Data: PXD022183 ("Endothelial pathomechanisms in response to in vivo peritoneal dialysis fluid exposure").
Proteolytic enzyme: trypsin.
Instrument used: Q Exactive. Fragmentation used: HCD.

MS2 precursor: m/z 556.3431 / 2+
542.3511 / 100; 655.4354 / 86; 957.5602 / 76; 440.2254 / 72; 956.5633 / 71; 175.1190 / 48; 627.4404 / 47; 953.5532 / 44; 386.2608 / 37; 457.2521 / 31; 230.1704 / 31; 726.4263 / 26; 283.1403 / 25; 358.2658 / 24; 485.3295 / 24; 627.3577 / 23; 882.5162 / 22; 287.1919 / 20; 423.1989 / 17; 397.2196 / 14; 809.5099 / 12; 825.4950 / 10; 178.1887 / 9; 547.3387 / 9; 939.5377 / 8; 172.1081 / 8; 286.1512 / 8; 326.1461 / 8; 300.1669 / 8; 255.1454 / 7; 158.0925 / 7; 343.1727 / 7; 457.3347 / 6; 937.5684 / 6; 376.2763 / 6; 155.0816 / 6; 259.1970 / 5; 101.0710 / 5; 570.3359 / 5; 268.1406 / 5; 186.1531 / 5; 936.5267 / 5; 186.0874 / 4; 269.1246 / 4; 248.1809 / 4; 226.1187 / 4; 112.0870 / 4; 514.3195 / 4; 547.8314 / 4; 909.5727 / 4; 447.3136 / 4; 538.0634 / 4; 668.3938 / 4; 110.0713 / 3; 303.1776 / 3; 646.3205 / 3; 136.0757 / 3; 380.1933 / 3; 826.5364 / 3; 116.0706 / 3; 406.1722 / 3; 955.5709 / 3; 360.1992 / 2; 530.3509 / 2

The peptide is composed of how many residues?
9 residues.

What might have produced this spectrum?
{"[TMT6plex]-GVVGLPGQR": "high"}

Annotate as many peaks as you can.
b4 (542.35), b5 (655.44), y4-NH3 (440.23), y1 (175.12), a5 (627.44), b2 (386.26), y4 (457.25), intact tag (230.17), y7 (726.43), int(PGQ) (283.14), a2 (358.27), b3 (485.33), y6 (627.36), b1 (287.19), b7 (809.51), y8 (825.50), precursor-H2O^2 (547.34), y2-NH3 (286.15), y1-NH3 (158.09), y3-NH3 (343.17), a3 (457.33), b8 (937.57), int(PG) (155.08), a1 (259.20), Q immonium (101.07), y5 (570.34), int(GQ) (186.09), R-NH3 immonium (112.09), precursor-NH3^2 (547.83), a8 (909.57), y2 (303.18), y3 (360.20)

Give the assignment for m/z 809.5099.
Peak at m/z 809.5099, assigned b7: the first 7 residues (GVVGLPG), charge 1+.

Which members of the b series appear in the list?
b1, b2, b3, b4, b5, b7 and b8.